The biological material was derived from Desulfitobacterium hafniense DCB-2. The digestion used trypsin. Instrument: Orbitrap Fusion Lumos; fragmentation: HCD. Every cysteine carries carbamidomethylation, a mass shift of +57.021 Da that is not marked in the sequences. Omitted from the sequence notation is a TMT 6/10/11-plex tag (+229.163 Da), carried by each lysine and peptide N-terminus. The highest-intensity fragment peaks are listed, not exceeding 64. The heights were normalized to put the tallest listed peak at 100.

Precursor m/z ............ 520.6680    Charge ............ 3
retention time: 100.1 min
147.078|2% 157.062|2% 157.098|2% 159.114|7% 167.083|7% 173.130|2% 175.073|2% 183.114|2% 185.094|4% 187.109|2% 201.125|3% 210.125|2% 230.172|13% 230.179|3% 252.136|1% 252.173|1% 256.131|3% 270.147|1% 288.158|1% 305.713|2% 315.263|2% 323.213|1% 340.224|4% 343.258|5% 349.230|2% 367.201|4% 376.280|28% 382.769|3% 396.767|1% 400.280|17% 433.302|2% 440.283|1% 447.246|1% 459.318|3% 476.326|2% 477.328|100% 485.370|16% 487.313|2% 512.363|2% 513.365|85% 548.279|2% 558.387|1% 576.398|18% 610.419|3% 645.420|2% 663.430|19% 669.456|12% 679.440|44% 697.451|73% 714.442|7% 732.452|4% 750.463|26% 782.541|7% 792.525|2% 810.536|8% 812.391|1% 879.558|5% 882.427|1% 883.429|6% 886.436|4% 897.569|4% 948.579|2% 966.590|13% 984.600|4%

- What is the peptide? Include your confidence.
  LGLPSISSVTK
Confidence in the match: 0.99

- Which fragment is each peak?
  147.08 [int(SS-CO)], 157.06 [int(SS-H2O)], 157.10 [int(PS-CO)], 159.11 [int(SV-CO)], 167.08 [int(PS-H2O)], 173.13 [int(SI-CO)], 175.07 [int(SS)], 183.11 [int(SI-H2O)], 185.09 [int(PS)], 187.11 [int(SV)], 201.13 [int(SI)], 230.17 [cleaved tag], 270.15 [int(SIS-H2O)], 288.16 [int(SIS)], 315.26 [a1+], 323.21 [y4-H2O++], 343.26 [b1+], 376.28 [y1+], 400.28 [b2+], 459.32 [y2-H2O+], 477.33 [y2+], 485.37 [a3+], 513.37 [b3+], 558.39 [y3-H2O+], 576.40 [y3+], 610.42 [b4+], 645.42 [y4-H2O+], 663.43 [y4+], 669.46 [a5+], 679.44 [b5-H2O+], 697.45 [b5+], 732.45 [y5-H2O+], 750.46 [y5+], 782.54 [a6+], 792.53 [b6-H2O+], 810.54 [b6+], 879.56 [b7-H2O+], 897.57 [b7+], 966.59 [b8-H2O+], 984.60 [b8+]

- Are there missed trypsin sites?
  The peptide contains none.

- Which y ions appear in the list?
  y1, y2, y3, y4 and y5.

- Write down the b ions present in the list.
  b1, b2, b3, b4, b5, b6, b7 and b8.

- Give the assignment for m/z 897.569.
  m/z 897.569 is due to b7+, that is, the first 7 residues (LGLPSIS), charge 1+.